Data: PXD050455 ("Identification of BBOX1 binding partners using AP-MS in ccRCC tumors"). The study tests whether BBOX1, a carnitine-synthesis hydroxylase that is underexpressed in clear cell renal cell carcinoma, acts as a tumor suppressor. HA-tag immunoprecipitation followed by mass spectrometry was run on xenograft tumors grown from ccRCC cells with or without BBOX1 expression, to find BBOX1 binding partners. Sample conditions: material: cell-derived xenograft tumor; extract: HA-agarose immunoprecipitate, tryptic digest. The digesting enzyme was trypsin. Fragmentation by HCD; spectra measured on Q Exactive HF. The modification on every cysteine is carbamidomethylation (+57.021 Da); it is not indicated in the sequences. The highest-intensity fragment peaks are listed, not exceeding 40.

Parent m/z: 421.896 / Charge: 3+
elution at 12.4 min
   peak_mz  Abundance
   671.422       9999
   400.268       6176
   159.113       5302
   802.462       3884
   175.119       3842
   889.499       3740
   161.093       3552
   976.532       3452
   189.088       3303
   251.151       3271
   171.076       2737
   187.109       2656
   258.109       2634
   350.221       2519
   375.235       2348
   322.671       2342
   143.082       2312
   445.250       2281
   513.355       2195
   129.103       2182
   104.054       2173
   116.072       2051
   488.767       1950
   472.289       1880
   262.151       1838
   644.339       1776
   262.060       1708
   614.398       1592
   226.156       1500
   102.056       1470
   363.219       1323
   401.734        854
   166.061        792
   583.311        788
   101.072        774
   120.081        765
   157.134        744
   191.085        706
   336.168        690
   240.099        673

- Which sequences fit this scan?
  1) VSTSSMGTLPKR [near certain, 99%]

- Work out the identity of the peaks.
  104.054 imm. M; 159.113 a2; 161.093 internal ST-CO; 171.076 internal ST-H2O; 175.119 y1; 187.109 b2; 189.088 internal ST; 226.156 internal PK; 400.268 y3; 401.734 y7(2+); 445.250 y8(2+); 488.767 y9(2+); 513.355 y4; 614.398 y5; 671.422 y6; 802.462 y7; 889.499 y8; 976.532 y9

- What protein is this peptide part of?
  Hydroxymethylglutaryl-CoA lyase, mitochondrial (HMGCL, P35914), residues 21 to 32.